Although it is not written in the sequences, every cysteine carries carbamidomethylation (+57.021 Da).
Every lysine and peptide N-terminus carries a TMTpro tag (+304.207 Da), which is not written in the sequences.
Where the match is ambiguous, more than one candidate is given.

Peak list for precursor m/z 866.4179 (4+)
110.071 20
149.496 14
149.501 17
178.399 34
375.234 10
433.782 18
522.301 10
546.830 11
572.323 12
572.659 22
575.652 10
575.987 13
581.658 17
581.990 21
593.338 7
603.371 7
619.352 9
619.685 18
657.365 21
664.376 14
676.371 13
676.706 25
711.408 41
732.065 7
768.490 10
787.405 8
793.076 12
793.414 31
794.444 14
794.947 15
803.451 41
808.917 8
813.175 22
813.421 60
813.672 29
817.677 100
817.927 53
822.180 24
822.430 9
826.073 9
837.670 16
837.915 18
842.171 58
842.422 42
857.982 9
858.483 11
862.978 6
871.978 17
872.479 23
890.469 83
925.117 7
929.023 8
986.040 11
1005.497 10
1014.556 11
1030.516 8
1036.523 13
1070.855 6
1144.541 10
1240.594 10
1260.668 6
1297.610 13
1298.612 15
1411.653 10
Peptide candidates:
  EKPELSEPSHLNGPS(ph)S(ph)DPEAAFLSR | favoured, 65%
  EKPELSEPS(ph)HLNGPSS(ph)DPEAAFLSR | outside chance, 15%
  EKPELSEPS(ph)HLNGPS(ph)SDPEAAFLSR | outside chance, 10%
The doubt is over which residue is modified.
Source protein: Serine/threonine-protein kinase WNK1 (WNK1, Q9H4A3) | Taxon: Homo sapiens
Peak labels (best match):
110.071 20 immonium H
149.496 14 none
149.501 17 none
178.399 34 none
375.234 10 y3
433.782 18 b2++
522.301 10 y4
546.830 11 b4++
572.323 12 none
572.659 22 none
575.652 10 none
575.987 13 none
581.658 17 b10+++
581.990 21 b10+++ 13C
593.338 7 y5
603.371 7 b5++
619.352 9 b11+++
619.685 18 b11+++ 13C
657.365 21 b12+++
664.376 14 y6
676.371 13 b13+++
676.706 25 b13+++ 13C
711.408 41 b7++
732.065 7 none
768.490 10 none
787.405 8 none
793.076 12 none
793.414 31 y7
794.444 14 b9-H2O++
794.947 15 b9-H2O++ 13C
803.451 41 b9++
808.917 8 none
813.175 22 none
813.421 60 none
813.672 29 none
817.677 100 none
817.927 53 none
822.180 24 none
822.430 9 none
826.073 9 none
837.670 16 none
837.915 18 none
842.171 58 none
842.422 42 none
857.982 9 none
858.483 11 none
862.978 6 b10-H2O++
871.978 17 b10++
872.479 23 b10++ 13C
890.469 83 y8
925.117 7 none
929.023 8 none
986.040 11 none
1005.497 10 y9
1014.556 11 none
1030.516 8 none
1036.523 13 none
1070.855 6 none
1144.541 10 none
1240.594 10 none
1260.668 6 none
1297.610 13 none
1298.612 15 none
1411.653 10 none

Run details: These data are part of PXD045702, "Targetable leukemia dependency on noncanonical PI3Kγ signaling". The material is from Homo sapiens. Conditions of this sample: extract: phosphopeptide enrichment (Fe-NTA). Proteins were cut into peptides with trypsin. Acquired on Orbitrap Fusion Lumos with HCD.